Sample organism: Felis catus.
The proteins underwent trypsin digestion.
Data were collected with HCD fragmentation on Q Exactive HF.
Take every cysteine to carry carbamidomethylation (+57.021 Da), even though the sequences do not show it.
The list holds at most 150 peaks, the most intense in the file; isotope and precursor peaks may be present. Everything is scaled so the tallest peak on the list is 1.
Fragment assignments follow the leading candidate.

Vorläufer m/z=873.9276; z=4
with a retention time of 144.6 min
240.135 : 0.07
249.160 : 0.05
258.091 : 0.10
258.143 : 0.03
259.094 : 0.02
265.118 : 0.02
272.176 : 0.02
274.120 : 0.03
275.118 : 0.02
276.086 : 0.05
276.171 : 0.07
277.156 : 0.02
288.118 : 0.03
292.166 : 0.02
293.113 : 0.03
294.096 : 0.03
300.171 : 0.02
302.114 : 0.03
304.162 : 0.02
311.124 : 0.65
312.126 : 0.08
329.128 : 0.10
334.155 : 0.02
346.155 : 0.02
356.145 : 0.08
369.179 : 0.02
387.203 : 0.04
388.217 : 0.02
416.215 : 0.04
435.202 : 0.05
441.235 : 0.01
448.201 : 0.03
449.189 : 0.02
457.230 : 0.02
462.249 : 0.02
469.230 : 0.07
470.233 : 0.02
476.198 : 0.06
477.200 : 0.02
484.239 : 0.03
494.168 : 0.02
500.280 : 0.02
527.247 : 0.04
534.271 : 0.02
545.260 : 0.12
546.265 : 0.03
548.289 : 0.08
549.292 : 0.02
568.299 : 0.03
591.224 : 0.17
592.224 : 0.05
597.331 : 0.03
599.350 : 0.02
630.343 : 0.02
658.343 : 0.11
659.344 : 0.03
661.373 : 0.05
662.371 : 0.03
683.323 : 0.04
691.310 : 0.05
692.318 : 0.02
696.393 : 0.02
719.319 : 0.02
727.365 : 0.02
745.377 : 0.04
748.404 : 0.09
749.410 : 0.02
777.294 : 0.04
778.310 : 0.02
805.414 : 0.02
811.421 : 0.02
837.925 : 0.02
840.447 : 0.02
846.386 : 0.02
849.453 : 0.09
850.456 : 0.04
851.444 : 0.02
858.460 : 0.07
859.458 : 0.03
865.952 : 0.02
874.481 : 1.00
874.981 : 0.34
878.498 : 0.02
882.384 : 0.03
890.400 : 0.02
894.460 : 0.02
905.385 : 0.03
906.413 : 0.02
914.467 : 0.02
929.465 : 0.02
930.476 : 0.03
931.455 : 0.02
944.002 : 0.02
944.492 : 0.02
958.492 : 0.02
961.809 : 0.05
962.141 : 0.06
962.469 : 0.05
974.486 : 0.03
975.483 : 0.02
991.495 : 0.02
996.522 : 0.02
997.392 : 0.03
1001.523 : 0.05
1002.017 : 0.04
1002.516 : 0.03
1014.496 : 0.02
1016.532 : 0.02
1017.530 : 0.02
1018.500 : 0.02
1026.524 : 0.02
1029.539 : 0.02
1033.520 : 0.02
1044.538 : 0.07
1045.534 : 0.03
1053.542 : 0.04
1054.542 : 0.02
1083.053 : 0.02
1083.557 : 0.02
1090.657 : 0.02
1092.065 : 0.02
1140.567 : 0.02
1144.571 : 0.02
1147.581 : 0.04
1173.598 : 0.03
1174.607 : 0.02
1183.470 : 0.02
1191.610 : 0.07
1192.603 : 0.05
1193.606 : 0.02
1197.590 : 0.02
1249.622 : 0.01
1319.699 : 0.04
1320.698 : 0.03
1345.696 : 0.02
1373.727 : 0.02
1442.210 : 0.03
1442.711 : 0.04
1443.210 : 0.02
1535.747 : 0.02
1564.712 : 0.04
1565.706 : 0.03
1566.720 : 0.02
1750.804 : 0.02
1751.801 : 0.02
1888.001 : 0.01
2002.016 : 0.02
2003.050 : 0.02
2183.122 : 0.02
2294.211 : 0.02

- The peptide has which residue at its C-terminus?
  It is glutamate (E).

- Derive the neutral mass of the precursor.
  3491.681 Da [(m/z − 1.00728) × 4].

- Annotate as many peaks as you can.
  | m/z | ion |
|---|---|
| 288.118 | b3 |
| 293.113 | y2-18 |
| 311.124 | y2 |
| 312.126 | y2 13C |
| 329.128 | int PCA |
| 356.145 | int PEE |
| 387.203 | int SLW |
| 416.215 | b4 |
| 457.230 | int ELVD |
| 462.249 | int WFK |
| 469.230 | int PEEL |
| 470.233 | int PEEL 13C |
| 476.198 | int PCAF |
| 477.200 | int PCAF 13C |
| 484.239 | int KPEE |
| 527.247 | b5-18 |
| 534.271 | int SLWF |
| 545.260 | b5 |
| 546.265 | b5 13C |
| 568.299 | int PEELV |
| 591.224 | int PCAFD |
| 592.224 | int PCAFD 13C |
| 658.343 | b6 |
| 659.344 | b6 13C |
| 683.323 | int PEELVD |
| 727.365 | b7-18 |
| 745.377 | b7 |
| 837.925 | b14^2 |
| 840.447 | b8-18 |
| 858.460 | b8 |
| 859.458 | b8 13C |
| 894.460 | b15^2 |
| 944.002 | b16^2 |
| 961.809 | b24^3 |
| 962.141 | b24^3 13C |
| 962.469 | b24^3 13C2 |
| 1001.523 | b17^2 |
| 1002.017 | b17^2 13C |
| 1002.516 | b17^2 13C2 |
| 1026.524 | b9-18 |
| 1044.538 | b9 |
| 1045.534 | b9 13C |
| 1083.053 | b18^2 |
| 1083.557 | b18^2 13C |
| 1173.598 | b10-18 |
| 1174.607 | b10-18 13C |
| 1191.610 | b10 |
| 1319.699 | b11 |
| 1320.698 | b11 13C |
| 1442.210 | b24^2 |
| 1442.711 | b24^2 13C |
| 1443.210 | b24^2 13C2 |
| 2002.016 | b17 |

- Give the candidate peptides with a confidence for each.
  {"SAEKEISLWFKPEELVDYKPCAFDWIYE": "confident"}

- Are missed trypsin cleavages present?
  Yes, 1; the enzyme did not cut after K4.